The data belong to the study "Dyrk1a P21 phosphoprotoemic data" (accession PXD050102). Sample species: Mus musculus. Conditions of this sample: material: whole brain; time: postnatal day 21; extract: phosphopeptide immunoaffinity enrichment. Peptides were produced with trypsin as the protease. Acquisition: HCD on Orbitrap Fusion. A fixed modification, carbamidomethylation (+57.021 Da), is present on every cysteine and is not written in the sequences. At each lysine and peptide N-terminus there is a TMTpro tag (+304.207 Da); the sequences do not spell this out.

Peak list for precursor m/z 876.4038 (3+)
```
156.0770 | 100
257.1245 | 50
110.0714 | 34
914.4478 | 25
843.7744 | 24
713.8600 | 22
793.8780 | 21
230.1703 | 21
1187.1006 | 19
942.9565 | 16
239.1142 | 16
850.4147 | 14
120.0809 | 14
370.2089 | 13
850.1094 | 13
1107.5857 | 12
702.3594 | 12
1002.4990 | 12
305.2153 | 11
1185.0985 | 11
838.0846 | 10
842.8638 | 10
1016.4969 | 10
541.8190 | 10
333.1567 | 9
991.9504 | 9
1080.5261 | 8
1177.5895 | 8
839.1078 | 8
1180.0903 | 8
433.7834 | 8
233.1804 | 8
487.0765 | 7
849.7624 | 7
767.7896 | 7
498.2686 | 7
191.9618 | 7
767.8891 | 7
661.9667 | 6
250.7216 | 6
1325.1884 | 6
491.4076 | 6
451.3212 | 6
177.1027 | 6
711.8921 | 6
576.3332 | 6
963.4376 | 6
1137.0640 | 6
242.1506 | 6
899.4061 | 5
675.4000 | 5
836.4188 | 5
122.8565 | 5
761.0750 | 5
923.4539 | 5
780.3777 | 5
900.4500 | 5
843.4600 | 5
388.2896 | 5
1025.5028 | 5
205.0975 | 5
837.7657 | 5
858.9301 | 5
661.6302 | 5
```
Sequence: KESES(ph)CDCLQGFQLTH
Confidence: 0.95
PTMs: phosphorylation on S5
Molecular formula: C95[13C]14H174N25[15N]4O39PS2
Calculated monoisotopic mass: 2626.2054 Da
Precursor error: -6.0 ppm
Termini: one end was not made by the enzyme
Stretches of unproven order: K1-E2, S3-E4, S5-C8
Interpreted peaks:
```
156.0770 | 100 y_1
257.1245 | 50 y_2
110.0714 | 34 H immonium
914.4478 | 25 b_10-H3PO4^2
843.7744 | 24 unassigned
713.8600 | 22 b_7-H3PO4^2
793.8780 | 21 b_8-H3PO4^2
230.1703 | 21 unassigned
1187.1006 | 19 unassigned
942.9565 | 16 b_11-H3PO4^2
239.1142 | 16 y_2-H2O
850.4147 | 14 b_9-H3PO4^2
120.0809 | 14 F immonium
370.2089 | 13 y_3
850.1094 | 13 unassigned
1107.5857 | 12 unassigned
702.3594 | 12 y_6
1002.4990 | 12 unassigned
305.2153 | 11 whole tag
1185.0985 | 11 unassigned
838.0846 | 10 unassigned
842.8638 | 10 b_8^2
1016.4969 | 10 b_12-H3PO4^2
541.8190 | 10 b_4^2
333.1567 | 9 int QGF
991.9504 | 9 b_11^2
1080.5261 | 8 b_13-H3PO4^2
1177.5895 | 8 unassigned
839.1078 | 8 unassigned
1180.0903 | 8 unassigned
433.7834 | 8 b_2^2
233.1804 | 8 unassigned
487.0765 | 7 unassigned
849.7624 | 7 unassigned
767.7896 | 7 unassigned
498.2686 | 7 y_4
191.9618 | 7 unassigned
767.8891 | 7 unassigned
661.9667 | 6 unassigned
250.7216 | 6 unassigned
1325.1884 | 6 unassigned
491.4076 | 6 unassigned
451.3212 | 6 unassigned
177.1027 | 6 int GF-CO
711.8921 | 6 unassigned
576.3332 | 6 b_5-H3PO4^2
963.4376 | 6 b_10^2
1137.0640 | 6 b_14-H3PO4^2
242.1506 | 6 int LQ
899.4061 | 5 b_9^2
675.4000 | 5 unassigned
836.4188 | 5 unassigned
122.8565 | 5 unassigned
761.0750 | 5 unassigned
923.4539 | 5 unassigned
780.3777 | 5 unassigned
900.4500 | 5 unassigned
843.4600 | 5 unassigned
388.2896 | 5 unassigned
1025.5028 | 5 unassigned
205.0975 | 5 int GF
837.7657 | 5 unassigned
858.9301 | 5 unassigned
661.6302 | 5 unassigned
```